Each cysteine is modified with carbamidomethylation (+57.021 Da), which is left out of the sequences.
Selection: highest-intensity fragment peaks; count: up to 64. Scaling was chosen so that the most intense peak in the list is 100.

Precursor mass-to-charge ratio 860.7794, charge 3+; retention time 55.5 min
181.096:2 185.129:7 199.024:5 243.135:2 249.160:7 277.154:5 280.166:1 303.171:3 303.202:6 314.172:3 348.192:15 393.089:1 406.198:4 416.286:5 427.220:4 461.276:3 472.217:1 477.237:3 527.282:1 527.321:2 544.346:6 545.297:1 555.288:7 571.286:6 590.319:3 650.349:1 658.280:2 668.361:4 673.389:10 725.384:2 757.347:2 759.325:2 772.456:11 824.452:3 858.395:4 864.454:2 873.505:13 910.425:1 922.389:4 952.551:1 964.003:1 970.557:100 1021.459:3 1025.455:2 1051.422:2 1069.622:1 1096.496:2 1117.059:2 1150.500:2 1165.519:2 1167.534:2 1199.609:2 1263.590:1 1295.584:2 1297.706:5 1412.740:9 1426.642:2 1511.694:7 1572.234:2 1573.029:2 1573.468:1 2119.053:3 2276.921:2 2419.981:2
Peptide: AIYLEYTGEKN[+0.9840]GGNVPTVEQIGVK
Conf.: 95%
Formula: C115H182N28O39
Monoisotopic mass: 2579.3119 Da
Error: +1.7 ppm
Intensity explained: 71%
Bonds covered: 14 of 23
Neutral mass: 2579.316 Da
Order taken from the database: A1-I2, Y6-K10, G12-N14, G22-K24
Ion assignments: 970.557 [y9]; 348.192 [b3]; 873.505 [y8]; 772.456 [y7]; 673.389 [y6]; 1412.740 [y14]; 249.160 [internal-IY-CO]; 185.129 [b2]; 1511.694 [b14]; 303.202 [y3]; 544.346 [y5]; 416.286 [y4]; 1297.706 [y13]; 277.154 [internal-IY]; 668.361 [internal-PTVEQI]; 406.198 [internal-YLE]; 427.220 [internal-PTVE]; 590.319 [b5]; 461.276 [b4]; 243.135 [internal-LE]; 527.321 [y5-NH3]; 1069.622 [y10]; 952.551 [y9-H2O]

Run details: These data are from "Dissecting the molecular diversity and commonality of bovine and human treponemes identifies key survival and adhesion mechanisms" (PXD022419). Proteolytic enzyme: trypsin. Measured on Q Exactive.